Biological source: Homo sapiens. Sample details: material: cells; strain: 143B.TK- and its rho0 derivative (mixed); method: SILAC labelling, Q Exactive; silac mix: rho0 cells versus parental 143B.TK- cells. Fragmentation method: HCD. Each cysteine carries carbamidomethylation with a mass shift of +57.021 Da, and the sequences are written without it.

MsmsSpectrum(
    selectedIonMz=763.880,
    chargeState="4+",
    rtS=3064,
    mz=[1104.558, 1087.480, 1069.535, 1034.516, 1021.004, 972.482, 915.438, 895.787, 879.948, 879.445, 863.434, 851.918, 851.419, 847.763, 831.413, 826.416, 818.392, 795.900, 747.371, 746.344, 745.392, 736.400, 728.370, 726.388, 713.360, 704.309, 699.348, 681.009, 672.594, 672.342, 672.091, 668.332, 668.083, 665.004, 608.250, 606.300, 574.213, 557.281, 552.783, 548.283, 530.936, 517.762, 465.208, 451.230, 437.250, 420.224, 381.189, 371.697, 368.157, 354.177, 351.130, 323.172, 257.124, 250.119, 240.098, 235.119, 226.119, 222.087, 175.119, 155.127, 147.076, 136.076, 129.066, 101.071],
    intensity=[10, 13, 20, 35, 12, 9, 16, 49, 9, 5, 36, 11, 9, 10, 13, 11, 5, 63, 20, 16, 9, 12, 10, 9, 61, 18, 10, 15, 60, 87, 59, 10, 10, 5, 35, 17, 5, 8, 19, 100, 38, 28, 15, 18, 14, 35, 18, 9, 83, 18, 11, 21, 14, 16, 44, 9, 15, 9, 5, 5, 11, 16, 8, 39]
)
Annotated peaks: Q immonium at 101.071 | y1 at 175.119 | b2-H2O at 222.087 | b2 at 240.098 | int(PQP) at 323.172 | b3-NH3 at 351.130 | int(QQP) at 354.177 | b3 at 368.157 | int(PQPP) at 420.224 | int(QPQP) at 451.230 | b4 at 465.208 | y14+++ at 530.936 | int(PQPQP) at 548.283 | y24++++ at 672.091 | y24++++ M+1 at 672.342 | y24++++ M+2 at 672.594 | y18+++ at 681.009 | y19+++ at 713.360 | int(PQPQFK) at 726.388 | y13++ at 747.371 | y14++ at 795.900 | y15-NH3++ at 851.419 | y15-NH3++ M+1 at 851.918 | y23+++ at 863.434 | y24+++ at 895.787 | b8 at 915.438 | y17++ at 972.482 | y18++ at 1021.004 | y19++ at 1069.535
Peptide candidates: {"(pyro)-QQQPQPQPPPQPQPTSPQPQFKNFSGR": "probable"}
Formula: C136H202N40O41
Explained intensity: 68%